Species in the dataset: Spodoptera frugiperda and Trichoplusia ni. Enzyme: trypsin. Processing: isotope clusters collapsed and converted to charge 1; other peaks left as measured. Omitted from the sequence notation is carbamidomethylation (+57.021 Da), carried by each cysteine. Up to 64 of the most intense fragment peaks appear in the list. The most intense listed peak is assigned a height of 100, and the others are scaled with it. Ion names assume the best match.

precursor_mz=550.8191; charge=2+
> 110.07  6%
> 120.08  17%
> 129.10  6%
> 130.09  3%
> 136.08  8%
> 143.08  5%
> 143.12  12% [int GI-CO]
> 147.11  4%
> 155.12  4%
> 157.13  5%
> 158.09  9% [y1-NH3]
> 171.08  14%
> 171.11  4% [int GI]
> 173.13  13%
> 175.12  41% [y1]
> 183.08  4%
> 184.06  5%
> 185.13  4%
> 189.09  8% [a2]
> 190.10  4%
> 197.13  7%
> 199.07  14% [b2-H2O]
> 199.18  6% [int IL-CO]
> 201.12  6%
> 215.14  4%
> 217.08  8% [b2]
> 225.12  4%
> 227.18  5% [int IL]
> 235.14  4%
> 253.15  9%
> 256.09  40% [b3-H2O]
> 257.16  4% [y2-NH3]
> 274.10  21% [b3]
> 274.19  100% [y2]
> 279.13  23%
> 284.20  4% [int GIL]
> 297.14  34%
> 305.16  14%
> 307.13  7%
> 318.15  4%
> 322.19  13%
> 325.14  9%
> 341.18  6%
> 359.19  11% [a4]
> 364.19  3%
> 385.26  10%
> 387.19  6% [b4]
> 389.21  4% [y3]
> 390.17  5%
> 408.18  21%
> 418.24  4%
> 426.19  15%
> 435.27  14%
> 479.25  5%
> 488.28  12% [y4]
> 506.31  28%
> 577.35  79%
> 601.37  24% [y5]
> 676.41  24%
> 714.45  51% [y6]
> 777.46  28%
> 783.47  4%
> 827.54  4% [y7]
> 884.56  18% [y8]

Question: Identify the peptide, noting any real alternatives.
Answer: N[+0.9840]TGILIVDVR
Estimated confidence: 0.99

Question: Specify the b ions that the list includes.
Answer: b2, b3 and b4.

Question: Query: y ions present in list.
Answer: y1, y2, y3, y4, y5, y6, y7 and y8.